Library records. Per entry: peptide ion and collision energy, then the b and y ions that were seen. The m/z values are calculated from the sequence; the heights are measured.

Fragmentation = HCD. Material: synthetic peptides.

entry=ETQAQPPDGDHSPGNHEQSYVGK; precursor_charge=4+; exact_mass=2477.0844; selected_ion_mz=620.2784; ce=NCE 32
(147.113,5%)(y1)  (204.134,22%)(y2)  (231.098,3%)(b2)  (303.203,7%)(y3)  (359.156,5%)(b3)  (430.193,5%)(b4)  (466.266,2%)(y4)  (474.233,6%)(y8^2)  (537.910,4%)(y15^3)  (553.298,4%)(y5)
(558.252,5%)(b5)  (576.252,2%)(y16^3)  (608.291,15%)(y11^2)  (608.603,22%)(y17^3)  (640.954,100%)(y18^3)  (651.807,6%)(y12^2)  (681.357,6%)(y6)  (720.337,6%)(y13^2)  (806.361,5%)(y15^2)  (863.874,5%)(y16^2)
(912.401,18%)(y17^2)  (960.927,19%)(y18^2)  (1215.575,6%)(y11)
//

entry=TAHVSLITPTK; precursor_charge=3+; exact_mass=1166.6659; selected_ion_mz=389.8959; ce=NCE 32
(147.113,55%)(y1)  (173.092,3%)(b2)  (173.110,13%)(y3^2)  (223.634,7%)(y4^2)  (248.160,53%)(y2)  (280.176,3%)(y5^2)  (310.151,58%)(b3)  (345.213,100%)(y3)  (409.219,35%)(b4)  (446.261,60%)(y4)
(496.251,46%)(b5)  (559.345,9%)(y5)  (609.336,29%)(b6)  (722.420,4%)(b7)
//

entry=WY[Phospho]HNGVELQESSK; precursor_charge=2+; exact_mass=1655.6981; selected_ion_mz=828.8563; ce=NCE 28
(147.113,12%)(y1)  (321.177,35%)(y3)  (430.116,37%)(b2)  (450.219,17%)(y4)  (567.175,34%)(b3)  (614.302,100%)(y11^2)  (681.218,16%)(b4)  (691.362,17%)(y6)  (735.817,43%)(y12^2)  (837.308,18%)(b6)
(976.495,47%)(y9)  (1079.435,15%)(b8)  (1090.537,63%)(y10)  (1227.596,51%)(y11)  (1336.536,10%)(b10)
//